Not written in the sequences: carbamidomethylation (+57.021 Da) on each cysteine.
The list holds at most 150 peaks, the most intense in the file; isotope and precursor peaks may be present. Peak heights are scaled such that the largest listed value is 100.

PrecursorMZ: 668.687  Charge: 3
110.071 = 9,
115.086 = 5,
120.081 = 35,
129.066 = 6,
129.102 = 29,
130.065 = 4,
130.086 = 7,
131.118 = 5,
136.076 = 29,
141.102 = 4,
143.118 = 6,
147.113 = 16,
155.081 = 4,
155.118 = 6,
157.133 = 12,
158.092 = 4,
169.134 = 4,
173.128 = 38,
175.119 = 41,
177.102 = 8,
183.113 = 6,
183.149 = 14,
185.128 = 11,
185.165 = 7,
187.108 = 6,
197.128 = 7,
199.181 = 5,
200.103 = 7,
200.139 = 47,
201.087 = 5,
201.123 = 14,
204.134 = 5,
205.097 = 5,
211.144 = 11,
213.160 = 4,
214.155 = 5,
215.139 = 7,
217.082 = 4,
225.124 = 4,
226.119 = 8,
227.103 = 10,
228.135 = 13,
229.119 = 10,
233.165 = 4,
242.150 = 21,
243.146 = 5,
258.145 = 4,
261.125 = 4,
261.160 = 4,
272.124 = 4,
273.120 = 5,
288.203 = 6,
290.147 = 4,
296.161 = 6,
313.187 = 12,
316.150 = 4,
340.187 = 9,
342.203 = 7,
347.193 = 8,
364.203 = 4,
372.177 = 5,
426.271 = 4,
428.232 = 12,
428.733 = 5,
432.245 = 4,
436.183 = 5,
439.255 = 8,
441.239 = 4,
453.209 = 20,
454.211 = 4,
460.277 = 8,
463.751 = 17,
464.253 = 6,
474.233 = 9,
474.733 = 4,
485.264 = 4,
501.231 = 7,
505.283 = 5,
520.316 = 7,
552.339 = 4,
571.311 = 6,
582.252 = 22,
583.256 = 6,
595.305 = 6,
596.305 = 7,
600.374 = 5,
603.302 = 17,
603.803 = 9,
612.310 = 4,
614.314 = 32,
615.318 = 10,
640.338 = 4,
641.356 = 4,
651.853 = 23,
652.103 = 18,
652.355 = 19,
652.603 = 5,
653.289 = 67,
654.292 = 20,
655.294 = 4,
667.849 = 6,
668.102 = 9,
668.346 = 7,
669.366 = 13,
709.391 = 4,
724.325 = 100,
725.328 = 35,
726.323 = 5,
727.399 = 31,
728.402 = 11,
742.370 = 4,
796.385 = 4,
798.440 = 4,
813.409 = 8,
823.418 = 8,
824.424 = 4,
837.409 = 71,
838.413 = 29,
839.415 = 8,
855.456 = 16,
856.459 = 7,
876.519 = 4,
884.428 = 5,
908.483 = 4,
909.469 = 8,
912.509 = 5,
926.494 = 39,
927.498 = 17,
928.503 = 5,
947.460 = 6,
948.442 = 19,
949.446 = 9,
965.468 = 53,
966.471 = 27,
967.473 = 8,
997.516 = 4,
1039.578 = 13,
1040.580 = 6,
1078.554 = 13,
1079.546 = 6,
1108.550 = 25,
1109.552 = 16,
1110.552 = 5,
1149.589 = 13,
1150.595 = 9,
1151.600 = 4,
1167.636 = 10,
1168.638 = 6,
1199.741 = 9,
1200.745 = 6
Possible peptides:
  NKEELIQALQLAAEYDR, 98%
Modified residues: none
Monoisotopic mass: 2003.0324 Da
Intensity explained: 58%
Bonds covered: 14 of 16
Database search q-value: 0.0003
Precursor neutral mass: 2003.039 Da
Stretches of unproven order: N1-K2
Annotation: 175.119 -> y1; 290.147 -> y2; 453.209 -> y3; 582.252 -> y4; 653.289 -> y5; 724.325 -> y6; 837.409 -> y7; 965.468 -> y8; 1078.554 -> y9; 1149.589 -> y10; 243.146 -> b2; 501.231 -> b4; 614.314 -> b5; 727.399 -> b6; 364.203 -> b6++; 855.456 -> b7; 428.232 -> b7++; 926.494 -> b8; 463.751 -> b8++; 1039.578 -> b9; 1167.636 -> b10; 158.092 -> y1-NH3; 273.120 -> y2-NH3; 436.183 -> y3-NH3; 947.460 -> y8-H2O; 948.442 -> y8-NH3; 474.233 -> y8-H2O++; 226.119 -> b2-NH3; 596.305 -> b5-H2O; 709.391 -> b6-H2O; 908.483 -> b8-H2O; 909.469 -> b8-NH3; 157.133 -> int AL-CO; 185.128 -> int AL; 200.103 -> int QA; 201.087 -> int AE; 214.155 -> int IQ-CO; 242.150 -> int IQ; 258.145 -> int KE; 272.124 -> int AAE; 313.187 -> int IQA; 372.177 -> int EEL; 426.271 -> int LIQA; 485.264 -> int EELI; 136.076 -> immonium Y; 428.733 -> b7++ isotope; 454.211 -> y3 isotope; 464.253 -> b8++ isotope; 474.733 -> y8-H2O++ isotope; 583.256 -> y4 isotope; 615.318 -> b5 isotope; 654.292 -> y5 isotope; 655.294 -> y5 2nd isotope; 725.328 -> y6 isotope; 728.402 -> b6 isotope; 838.413 -> y7 isotope; 839.415 -> y7 2nd isotope; 856.459 -> b7 isotope; 927.498 -> b8 isotope; 928.503 -> b8 2nd isotope; 949.446 -> y8-NH3 isotope; 966.471 -> y8 isotope; 967.473 -> y8 2nd isotope; 1040.580 -> b9 isotope; 1150.595 -> y10 isotope; 1151.600 -> y10 2nd isotope; 1168.638 -> b10 isotope
Probable second peptide in the scan: NIGDIVEYVEGK [z=2] - 147.113 -> y1; 204.134 -> y2; 228.135 -> b2; 432.245 -> y4; 595.305 -> y5; 823.418 -> y7; 1108.550 -> y10

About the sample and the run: Digestion of the proteins employed trypsin. Mass spectrometer Orbitrap Exploris 480, fragmentation HCD.